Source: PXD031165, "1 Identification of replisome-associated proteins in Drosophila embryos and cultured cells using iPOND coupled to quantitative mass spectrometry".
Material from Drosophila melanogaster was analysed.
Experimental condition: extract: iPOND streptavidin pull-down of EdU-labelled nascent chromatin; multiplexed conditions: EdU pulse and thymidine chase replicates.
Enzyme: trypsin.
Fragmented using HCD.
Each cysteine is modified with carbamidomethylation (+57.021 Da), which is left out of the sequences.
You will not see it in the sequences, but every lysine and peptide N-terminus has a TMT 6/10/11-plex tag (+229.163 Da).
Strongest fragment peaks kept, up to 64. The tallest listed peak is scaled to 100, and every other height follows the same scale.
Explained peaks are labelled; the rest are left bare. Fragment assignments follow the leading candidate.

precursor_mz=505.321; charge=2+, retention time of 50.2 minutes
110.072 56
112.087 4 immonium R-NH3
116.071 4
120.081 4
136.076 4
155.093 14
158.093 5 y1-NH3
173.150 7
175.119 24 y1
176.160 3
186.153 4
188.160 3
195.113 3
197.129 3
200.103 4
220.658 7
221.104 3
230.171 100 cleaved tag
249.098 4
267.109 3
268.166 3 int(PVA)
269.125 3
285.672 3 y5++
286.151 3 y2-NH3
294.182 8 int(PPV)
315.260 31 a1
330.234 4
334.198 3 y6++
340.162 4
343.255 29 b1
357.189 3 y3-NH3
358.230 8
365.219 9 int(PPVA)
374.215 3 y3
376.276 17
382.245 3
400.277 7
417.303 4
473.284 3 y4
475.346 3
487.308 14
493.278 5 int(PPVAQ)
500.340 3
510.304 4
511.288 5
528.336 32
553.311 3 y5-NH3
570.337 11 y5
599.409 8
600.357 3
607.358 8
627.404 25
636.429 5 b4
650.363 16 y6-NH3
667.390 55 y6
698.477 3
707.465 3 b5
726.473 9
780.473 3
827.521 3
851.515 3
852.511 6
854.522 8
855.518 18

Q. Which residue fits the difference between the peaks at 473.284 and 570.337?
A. The step is 97.053; proline (P) has residue mass 97.053 and matches it.

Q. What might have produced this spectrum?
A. IPPVAQR
Confidence: very strong, 99%

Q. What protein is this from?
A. Chromodomain-helicase-DNA-binding protein Mi-2 homolog (Mi-2, O97159), residues 1908 to 1914; the same sequence is also encoded elsewhere (other genes: 1).

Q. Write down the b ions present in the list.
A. b1, b4 and b5.

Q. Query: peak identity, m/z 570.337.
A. m/z 570.337 is identified as y5, representing the last 5 residues (PVAQR), charge 1+.

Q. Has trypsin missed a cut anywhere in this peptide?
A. No.